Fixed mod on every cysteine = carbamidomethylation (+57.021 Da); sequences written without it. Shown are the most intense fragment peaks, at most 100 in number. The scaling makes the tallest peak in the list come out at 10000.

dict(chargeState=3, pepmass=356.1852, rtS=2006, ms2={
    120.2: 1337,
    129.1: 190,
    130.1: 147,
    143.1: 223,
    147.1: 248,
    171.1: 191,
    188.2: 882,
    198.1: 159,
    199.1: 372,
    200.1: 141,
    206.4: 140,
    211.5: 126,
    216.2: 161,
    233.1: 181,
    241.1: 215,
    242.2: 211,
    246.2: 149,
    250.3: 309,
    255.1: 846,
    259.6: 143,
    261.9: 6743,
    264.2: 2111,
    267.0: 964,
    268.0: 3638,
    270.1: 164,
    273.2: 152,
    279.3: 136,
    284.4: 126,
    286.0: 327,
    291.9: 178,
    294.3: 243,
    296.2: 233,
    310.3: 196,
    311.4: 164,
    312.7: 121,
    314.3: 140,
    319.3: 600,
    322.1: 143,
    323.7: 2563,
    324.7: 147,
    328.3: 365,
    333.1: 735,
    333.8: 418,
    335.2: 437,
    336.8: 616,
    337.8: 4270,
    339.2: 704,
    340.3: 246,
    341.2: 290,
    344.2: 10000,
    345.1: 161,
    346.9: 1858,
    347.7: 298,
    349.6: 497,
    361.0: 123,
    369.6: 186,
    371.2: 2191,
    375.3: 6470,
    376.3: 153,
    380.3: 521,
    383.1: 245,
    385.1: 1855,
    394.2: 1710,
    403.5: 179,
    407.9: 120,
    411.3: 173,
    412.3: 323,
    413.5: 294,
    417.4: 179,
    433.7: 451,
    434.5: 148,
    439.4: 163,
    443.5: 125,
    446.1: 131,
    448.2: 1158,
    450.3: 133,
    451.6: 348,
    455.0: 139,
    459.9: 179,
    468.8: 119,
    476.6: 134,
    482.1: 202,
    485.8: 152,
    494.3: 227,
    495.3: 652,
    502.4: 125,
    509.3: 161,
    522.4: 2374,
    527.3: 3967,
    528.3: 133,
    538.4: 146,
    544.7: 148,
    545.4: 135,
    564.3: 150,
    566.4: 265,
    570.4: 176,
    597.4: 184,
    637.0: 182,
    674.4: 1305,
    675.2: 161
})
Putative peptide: EKATDFIDK (confidence 0.99)
PTMs: none
Formula: C47H75N11O17
Calculated mass: 1065.5342 Da
Precursor mass error: -0.4 ppm
Share of listed intensity explained: 46%
Bond coverage: 4 of 8
Source protein: UPF0337 protein SAV0840 (SAV0840, Q99VG5)
Measured neutral mass: 1065.534 Da
Fragment ions: 261.9 [y4(2+)] | 375.3 [y3] | 337.8 [b6-H2O(2+)] | 527.3 [b5-H2O] | 522.4 [y4] | 264.2 [b5-H2O(2+)] | 346.9 [b6(2+)] | 394.2 [b7-H2O(2+)] | 120.2 [immonium F] | 674.4 [b6-H2O] | 188.2 [y3(2+)] | 319.3 [y5(2+)] | 147.1 [y1] | 675.2 [b6-H2O iso1] | 376.3 [y3 iso1] | 528.3 [b5-H2O iso1]

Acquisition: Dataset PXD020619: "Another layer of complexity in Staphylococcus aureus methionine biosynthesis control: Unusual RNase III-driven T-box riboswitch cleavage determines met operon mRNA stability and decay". The sample originates from Staphylococcus aureus subsp. aureus str. Newman. Sample conditions: strain: Newman; material: cells; medium: chemically defined medium without methionine; treatment: methionine addition after methionine deprivation; dose: 10 mM methionine; time: 60 min after methionine addition; method: Orbitrap Elite, label-free. Protein cleavage by trypsin. The fragmentation method was CID. Fragment m/z values are accurate only to about 0.5.